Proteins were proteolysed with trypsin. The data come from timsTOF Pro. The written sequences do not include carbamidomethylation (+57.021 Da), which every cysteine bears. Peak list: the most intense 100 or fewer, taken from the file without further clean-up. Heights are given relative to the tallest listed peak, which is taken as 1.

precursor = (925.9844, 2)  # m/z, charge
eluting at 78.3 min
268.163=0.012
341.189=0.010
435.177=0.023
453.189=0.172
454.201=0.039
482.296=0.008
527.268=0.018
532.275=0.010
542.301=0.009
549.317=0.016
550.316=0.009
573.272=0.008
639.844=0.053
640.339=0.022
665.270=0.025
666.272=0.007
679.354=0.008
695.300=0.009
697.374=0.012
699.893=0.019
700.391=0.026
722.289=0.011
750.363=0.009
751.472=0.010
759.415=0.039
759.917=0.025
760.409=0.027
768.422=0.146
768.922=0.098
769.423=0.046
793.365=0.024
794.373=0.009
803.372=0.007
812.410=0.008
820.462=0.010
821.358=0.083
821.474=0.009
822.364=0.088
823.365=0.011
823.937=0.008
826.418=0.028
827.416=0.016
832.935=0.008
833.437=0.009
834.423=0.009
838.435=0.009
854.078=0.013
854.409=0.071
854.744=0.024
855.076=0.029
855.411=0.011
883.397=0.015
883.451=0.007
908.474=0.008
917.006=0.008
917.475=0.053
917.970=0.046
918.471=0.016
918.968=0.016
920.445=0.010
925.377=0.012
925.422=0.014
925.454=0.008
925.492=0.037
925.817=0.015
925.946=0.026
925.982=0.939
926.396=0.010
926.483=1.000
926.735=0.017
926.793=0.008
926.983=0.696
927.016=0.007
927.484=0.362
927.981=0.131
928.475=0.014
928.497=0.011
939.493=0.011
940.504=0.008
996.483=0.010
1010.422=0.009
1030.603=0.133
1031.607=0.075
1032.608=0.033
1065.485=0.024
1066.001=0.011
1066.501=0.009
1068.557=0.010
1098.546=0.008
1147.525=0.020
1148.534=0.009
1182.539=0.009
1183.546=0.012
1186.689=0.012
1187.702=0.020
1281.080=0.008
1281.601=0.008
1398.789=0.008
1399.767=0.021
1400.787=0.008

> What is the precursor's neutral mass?
By the relation M = (m/z − 1.00728) × 2, M is 1849.954 Da.

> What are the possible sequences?
WEHPDGVPISAIIFGGR (confidence 99%)

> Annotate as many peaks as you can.
435.177 -> b(3)-H2O | 453.189 -> b(3) | 482.296 -> PISAI internal | 549.317 -> y(5) | 550.316 -> y(5) M+1 | 665.270 -> b(5) | 666.272 -> b(5) M+1 | 699.893 -> y(14)^2 | 700.391 -> y(14)^2 M+1 | 722.289 -> b(6) | 759.415 -> y(15)-H2O^2 | 759.917 -> y(15)-H2O^2 M+1 | 768.422 -> y(15)^2 | 768.922 -> y(15)^2 M+1 | 769.423 -> y(15)^2 M+2 | 793.365 -> a(7) | 794.373 -> a(7) M+1 | 820.462 -> y(8) | 821.358 -> b(7) | 822.364 -> b(7) M+1 | 823.365 -> b(7) M+2 | 823.937 -> y(16)-H2O^2 | 832.935 -> y(16)^2 | 833.437 -> y(16)^2 M+1 | 917.475 -> parent-NH3^2 | 917.970 -> parent-NH3^2 M+1 | 918.471 -> parent-NH3^2 M+2 | 918.968 -> parent-NH3^2 M+3 | 925.982 -> parent^2 | 926.483 -> parent^2 M+1 | 926.983 -> parent^2 M+2 | 927.484 -> parent^2 M+3 | 1030.603 -> y(10) | 1031.607 -> y(10) M+1 | 1032.608 -> y(10) M+2 | 1186.689 -> y(12) | 1398.789 -> y(14)

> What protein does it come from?
phosphoenolpyruvate carboxykinase (GTP) (EDS130_LOCUS1689, A0A813NTJ3, Adineta ricciae), residues 434 to 450; it is shared, with other genes numbering 1.